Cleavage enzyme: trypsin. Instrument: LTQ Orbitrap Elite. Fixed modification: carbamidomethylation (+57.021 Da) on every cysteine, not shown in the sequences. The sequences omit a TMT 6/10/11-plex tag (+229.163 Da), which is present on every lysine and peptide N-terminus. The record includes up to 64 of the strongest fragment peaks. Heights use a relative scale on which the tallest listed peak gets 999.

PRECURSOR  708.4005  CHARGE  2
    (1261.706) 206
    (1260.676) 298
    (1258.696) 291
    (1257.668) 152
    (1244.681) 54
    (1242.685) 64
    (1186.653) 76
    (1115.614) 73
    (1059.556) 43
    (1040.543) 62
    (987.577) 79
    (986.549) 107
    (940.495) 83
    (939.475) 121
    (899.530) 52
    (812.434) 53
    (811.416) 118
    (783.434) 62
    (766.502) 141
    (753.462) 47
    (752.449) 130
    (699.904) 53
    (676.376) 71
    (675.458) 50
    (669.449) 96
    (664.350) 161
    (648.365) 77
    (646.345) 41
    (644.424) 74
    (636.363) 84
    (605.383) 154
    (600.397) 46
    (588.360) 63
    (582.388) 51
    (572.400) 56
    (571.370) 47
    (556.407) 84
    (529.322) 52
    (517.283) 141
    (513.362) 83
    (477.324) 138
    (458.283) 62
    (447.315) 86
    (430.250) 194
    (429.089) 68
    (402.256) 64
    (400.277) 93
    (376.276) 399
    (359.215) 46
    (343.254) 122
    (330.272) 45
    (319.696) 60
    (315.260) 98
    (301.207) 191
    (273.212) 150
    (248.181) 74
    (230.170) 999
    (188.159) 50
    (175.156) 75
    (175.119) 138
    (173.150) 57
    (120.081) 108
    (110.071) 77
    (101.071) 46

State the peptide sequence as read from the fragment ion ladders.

A precursor at m/z 708.4005 with charge 2+ means a neutral mass of 1414.786 Da.

y ladder (C-terminus first), start = water + proton (19.018):
y1 376.276: +357.258 = K(+229.16)
y2 477.324: +101.048 = T
y3 605.383: +128.059 = Q
y4 752.449: +147.066 = F
y6 986.549: +234.100 = maybe A + Y, or F + S, or H + P; order not shown
Remainder from the last y ion to MH+: 429.24 = maybe A + E, after taking off the terminal +229.16; order not shown

The b ladder begins at 1.007 (a proton) and is read from the N-terminus:
b1 301.207: +300.200 = A with the terminal +229.16
b2 430.250: +129.043 = E
b3 517.283: +87.033 = S
b4 664.350: +147.067 = F
b5 811.416: +147.066 = F
b6 939.475: +128.059 = Q
From: last b ion; to: whole peptide (MH+ - H2O); difference: 458.31 = maybe K(+229.16) + T; order not shown

AESFFQTK, calculated mass 1414.786 Da, is the peptide that was matched.

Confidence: 99%
Annotation: y1 +K (376.28), y2 +T (477.32), y3 +Q (605.38), y4 +F (752.45), y6 +SF (986.55), b1 +A (301.21), b2 +E (430.25), b3 +S (517.28), b4 +F (664.35), b5 +F (811.42), b6 +Q (939.48), y3-NH3 (588.36), b4-H2O (646.35), a1 (273.21), a2 (402.26), imm(Q) (101.07), imm(F) (120.08), tag ion (230.17)